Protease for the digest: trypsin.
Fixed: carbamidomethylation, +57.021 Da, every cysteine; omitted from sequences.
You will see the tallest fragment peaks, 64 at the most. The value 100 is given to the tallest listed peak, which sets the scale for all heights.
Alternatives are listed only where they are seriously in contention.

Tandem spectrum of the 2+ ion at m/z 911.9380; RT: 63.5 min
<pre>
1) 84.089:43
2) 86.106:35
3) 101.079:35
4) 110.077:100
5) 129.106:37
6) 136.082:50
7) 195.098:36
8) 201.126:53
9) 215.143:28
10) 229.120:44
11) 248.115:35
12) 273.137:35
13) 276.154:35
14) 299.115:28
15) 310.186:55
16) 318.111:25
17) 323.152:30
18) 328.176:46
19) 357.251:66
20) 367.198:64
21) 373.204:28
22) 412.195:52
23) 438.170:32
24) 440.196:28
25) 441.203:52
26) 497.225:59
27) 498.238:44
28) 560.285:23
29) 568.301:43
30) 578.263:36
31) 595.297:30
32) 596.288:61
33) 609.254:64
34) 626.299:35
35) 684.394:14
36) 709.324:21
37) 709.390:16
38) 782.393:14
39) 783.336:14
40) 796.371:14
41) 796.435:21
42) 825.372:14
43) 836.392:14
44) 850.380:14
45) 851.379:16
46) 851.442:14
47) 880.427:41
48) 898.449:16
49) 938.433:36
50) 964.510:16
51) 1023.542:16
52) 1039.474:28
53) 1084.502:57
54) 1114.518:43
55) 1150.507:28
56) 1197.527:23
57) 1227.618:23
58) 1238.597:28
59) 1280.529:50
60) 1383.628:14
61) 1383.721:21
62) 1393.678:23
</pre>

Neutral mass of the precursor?
1821.861 Da, where the mass equals 2 times (m/z − 1.00728).

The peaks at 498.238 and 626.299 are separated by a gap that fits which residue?
Between the peaks lies a gap of 128.061, matching glutamine (Q), for which the residue mass is 128.059.

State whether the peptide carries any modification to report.
Modifications to report: none.

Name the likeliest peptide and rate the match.
SSQHGVINGFGIQMGYK
Confidence: almost certain
Could also be: none close

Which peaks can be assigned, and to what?
310.19 y(2), 367.20 y(3), 498.24 y(4), 626.30 y(5), 796.37 y(7), 1114.52 y(10), 1227.62 y(11), 1383.72 y(13), 440.20 b(4), 497.23 b(5), 596.29 b(6), 709.39 b(7), 412.20 b(8)(2+), 880.43 b(9), 1084.50 b(11), 129.11 y(1)-18, 609.25 y(5)-17, 578.26 b(6)-18, 323.15 int. QHG

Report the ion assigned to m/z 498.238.
You are looking at y(4) at m/z 498.238, which corresponds to the last 4 residues (MGYK), charge 1+.

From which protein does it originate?
Outer membrane protein (DD776_01730, A0A496JF80, Helicobacter pylori), residues 298 to 314; it is shared, with other genes numbering 20.

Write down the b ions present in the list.
b4, b5, b6, b7, b8, b9 and b11.